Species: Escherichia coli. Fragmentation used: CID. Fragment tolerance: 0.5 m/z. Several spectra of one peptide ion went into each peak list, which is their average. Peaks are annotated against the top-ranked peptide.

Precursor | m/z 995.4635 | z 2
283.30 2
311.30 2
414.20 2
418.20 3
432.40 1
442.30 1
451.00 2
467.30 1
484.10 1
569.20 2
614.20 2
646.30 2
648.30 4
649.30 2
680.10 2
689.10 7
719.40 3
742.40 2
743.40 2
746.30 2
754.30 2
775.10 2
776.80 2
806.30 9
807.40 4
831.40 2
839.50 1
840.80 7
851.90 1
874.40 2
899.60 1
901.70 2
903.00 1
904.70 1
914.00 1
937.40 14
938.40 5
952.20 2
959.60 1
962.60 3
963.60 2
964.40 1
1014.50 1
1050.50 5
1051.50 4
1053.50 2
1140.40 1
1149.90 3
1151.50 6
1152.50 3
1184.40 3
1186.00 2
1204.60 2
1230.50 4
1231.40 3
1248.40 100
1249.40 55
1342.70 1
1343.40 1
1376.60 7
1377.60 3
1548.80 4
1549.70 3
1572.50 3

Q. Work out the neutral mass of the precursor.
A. 1988.912 Da, the result of (m/z minus 1.00728) times 2.

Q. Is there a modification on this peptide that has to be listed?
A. No reportable modification.

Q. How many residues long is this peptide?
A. 17 residues.

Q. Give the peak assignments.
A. 311.30 = b2 | 418.20 = y3 | 614.20 = b5 | 648.30 = y5 | 649.30 = y5 M+1 | 689.10 = y12²⁺ | 719.40 = y6 | 742.40 = b6 | 775.10 = y14²⁺ | 806.30 = y7 | 807.40 = y7 M+1 | 937.40 = y8 | 938.40 = y8 M+1 | 1050.50 = y9 | 1051.50 = y9 M+1 | 1151.50 = y10 | 1152.50 = y10 M+1 | 1184.40 = b10 | 1230.50 = y11-H2O | 1231.40 = y11-H2O M+1 | 1248.40 = y11 | 1249.40 = y11 M+1 | 1376.60 = y12 | 1377.60 = y12 M+1 | 1548.80 = y14 | 1549.70 = y14 M+1 | 1572.50 = b14

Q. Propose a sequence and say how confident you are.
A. YFMGDKPTLMSATEWGR
Probability: 99%

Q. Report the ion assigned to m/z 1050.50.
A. Assignment for m/z 1050.50: y9, i.e. the last 9 residues (LMSATEWGR), charge 1+.